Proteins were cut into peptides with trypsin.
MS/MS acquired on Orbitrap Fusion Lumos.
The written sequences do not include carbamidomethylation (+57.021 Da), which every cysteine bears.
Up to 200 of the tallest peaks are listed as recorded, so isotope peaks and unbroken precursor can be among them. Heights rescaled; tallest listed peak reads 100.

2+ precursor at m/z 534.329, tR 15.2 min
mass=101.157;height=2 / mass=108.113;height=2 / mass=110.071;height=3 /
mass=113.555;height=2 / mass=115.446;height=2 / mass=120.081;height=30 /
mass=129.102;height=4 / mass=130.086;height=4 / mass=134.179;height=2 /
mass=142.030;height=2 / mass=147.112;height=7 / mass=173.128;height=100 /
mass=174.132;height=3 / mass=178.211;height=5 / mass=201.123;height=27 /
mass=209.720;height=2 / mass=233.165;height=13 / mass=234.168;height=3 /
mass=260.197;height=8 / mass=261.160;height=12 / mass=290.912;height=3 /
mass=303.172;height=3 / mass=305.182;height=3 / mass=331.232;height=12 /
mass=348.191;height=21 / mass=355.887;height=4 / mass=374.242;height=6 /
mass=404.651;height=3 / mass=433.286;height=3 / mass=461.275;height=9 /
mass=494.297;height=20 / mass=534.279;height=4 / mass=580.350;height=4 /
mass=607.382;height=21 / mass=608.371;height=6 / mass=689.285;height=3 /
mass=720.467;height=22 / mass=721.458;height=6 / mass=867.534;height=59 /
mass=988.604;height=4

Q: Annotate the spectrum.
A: y1 at 147.112; y2 at 260.197; y3 at 331.232; y4 at 494.297; y5 at 607.382; y6 at 720.467; y7 at 867.534; b2 at 201.123; b3 at 348.191; b4 at 461.275; y1-H2O at 129.102; y1-NH3 at 130.086; a2 at 173.128; int(LF-CO) at 233.165; int(LF) at 261.160; int(LFL) at 374.242; imm F at 120.081; a2 isotope at 174.132; int(LF-CO) isotope at 234.168

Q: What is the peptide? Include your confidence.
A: SLFLLYALK
Confidence: 99%

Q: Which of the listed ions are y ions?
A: y1, y2, y3, y4, y5, y6 and y7.